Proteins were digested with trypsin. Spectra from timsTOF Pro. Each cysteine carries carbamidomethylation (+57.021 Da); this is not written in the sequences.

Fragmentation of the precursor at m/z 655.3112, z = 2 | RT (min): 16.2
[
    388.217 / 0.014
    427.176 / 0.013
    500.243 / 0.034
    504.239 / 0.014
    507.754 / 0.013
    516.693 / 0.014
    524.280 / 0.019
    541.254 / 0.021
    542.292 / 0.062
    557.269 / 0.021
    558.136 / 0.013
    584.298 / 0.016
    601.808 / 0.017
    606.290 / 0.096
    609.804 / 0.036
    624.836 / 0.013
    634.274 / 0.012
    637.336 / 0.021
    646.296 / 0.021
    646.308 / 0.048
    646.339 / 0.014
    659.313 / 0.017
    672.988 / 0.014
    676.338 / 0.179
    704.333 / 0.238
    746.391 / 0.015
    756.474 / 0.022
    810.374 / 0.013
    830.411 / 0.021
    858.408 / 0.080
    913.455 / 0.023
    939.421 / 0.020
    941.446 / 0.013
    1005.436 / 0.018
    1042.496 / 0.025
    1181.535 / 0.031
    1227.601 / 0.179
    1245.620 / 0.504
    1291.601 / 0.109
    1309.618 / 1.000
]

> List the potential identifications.
RVDEGFPGM[Oxidation]TGK
Estimated probability: 99%
Alternatives: none

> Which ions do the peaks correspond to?
y6	606.290
y8 +GF	810.374
y9 +E	939.421
b4	500.243
b5 +G	557.269
b6 +F	704.333
b8 +PG	858.408
b9 +M[Oxidation]	1005.436
y4-CH4SO	388.217
y6-CH4SO	542.292
b9-CH4SO	941.446
b10-CH4SO	1042.496
a6	676.338
a8	830.411
parent-H2O++	646.308
parent	1309.618

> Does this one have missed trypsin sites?
Missed after R1; count 1.

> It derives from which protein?
interstitial collagenase (MMP13, B5X4P7, Salmo salar), residues 421 to 432.

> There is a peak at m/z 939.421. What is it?
m/z 939.421 is y9: the last 9 residues (EGFPGMTGK), charge 1+.